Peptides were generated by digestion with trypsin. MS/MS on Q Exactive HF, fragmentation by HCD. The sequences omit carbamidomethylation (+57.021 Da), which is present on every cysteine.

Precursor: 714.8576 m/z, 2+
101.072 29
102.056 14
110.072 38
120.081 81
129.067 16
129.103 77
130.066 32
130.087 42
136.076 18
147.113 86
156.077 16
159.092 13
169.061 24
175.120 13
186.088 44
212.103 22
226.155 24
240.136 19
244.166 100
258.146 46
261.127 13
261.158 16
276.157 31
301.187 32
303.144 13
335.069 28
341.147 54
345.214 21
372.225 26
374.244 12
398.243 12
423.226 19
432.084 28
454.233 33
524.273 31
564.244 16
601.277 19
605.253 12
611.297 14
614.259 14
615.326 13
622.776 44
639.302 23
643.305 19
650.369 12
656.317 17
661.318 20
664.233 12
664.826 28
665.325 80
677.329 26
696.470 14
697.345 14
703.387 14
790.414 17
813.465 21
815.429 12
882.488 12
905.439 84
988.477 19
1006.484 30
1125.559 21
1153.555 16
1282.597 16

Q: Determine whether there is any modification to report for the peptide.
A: No reportable modification.

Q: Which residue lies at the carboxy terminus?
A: Lysine (K).

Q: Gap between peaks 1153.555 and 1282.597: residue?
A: Gap of 129.042 observed, consistent with residue mass 129.043 for glutamate (E).

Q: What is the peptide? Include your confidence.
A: YRDEIIDTFEK (prob. 0.99)

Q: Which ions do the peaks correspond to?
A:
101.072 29 ?
102.056 14 E immonium
110.072 38 ?
120.081 81 F immonium
129.067 16 ?
129.103 77 y1-18
130.066 32 ?
130.087 42 y1-17
136.076 18 Y immonium
147.113 86 y1
156.077 16 ?
159.092 13 ?
169.061 24 ?
175.120 13 ?
186.088 44 ?
212.103 22 ?
226.155 24 ?
240.136 19 ?
244.166 100 ?
258.146 46 y2-18
261.127 13 ?
261.158 16 ?
276.157 31 y2
301.187 32 ?
303.144 13 b2-17
335.069 28 ?
341.147 54 ?
345.214 21 ?
372.225 26 ?
374.244 12 ?
398.243 12 ?
423.226 19 y3
432.084 28 ?
454.233 33 ?
524.273 31 y4
564.244 16 b4
601.277 19 ?
605.253 12 ?
611.297 14 ?
614.259 14 ?
615.326 13 ?
622.776 44 ?
639.302 23 y5
643.305 19 ?
650.369 12 ?
656.317 17 ?
661.318 20 ?
664.233 12 ?
664.826 28 ?
665.325 80 ?
677.329 26 b5
696.470 14 ?
697.345 14 ?
703.387 14 ?
790.414 17 b6
813.465 21 ?
815.429 12 ?
882.488 12 ?
905.439 84 b7
988.477 19 b8-18
1006.484 30 b8
1125.559 21 a9
1153.555 16 b9
1282.597 16 b10

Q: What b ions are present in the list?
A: b4, b5, b6, b7, b8, b9 and b10.

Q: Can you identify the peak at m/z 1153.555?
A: Peak at m/z 1153.555, assigned b9: the first 9 residues (YRDEIIDTF), charge 1+.

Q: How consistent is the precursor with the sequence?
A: Calculated m/z: 714.8539; error: +5.2 ppm.